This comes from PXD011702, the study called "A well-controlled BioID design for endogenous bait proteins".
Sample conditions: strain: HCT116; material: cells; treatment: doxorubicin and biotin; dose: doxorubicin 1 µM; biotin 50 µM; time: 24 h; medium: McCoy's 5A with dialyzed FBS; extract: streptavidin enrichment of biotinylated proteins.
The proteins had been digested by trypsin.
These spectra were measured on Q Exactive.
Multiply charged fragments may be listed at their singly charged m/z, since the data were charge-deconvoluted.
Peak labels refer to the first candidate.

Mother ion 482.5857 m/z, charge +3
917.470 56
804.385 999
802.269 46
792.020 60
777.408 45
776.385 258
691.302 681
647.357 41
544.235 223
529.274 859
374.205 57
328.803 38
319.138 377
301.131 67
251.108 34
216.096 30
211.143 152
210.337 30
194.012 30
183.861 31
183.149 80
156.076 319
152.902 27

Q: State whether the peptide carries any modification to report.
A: No, there is none to report.

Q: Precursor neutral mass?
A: (m/z − 1.00728) × 3 = 1444.735 Da.

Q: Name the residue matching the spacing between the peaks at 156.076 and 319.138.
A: The spacing of 163.062 matches tyrosine (Y), whose residue mass is 163.063.

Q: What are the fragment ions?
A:
156.076 → y1+ +H
319.138 → y2+ +Y
529.274 → y4+ +PI
544.235 → b4+
691.302 → b5+ +F
804.385 → b6+ +L
917.470 → b7+ +I
301.131 → y2-H2O+
776.385 → a6+
183.149 → internal IP-CO
211.143 → internal IP
374.205 → internal PIY

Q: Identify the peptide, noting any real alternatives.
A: EREEFLIPIYH
Match probability: 0.99
Also possible: -

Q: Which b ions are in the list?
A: b4, b5, b6 and b7.

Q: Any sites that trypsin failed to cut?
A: Yes, 1; the enzyme did not cut after R2.

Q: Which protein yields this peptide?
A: Acetyl-CoA carboxylase 1 (ACACA, Q13085), residues 2170 to 2180.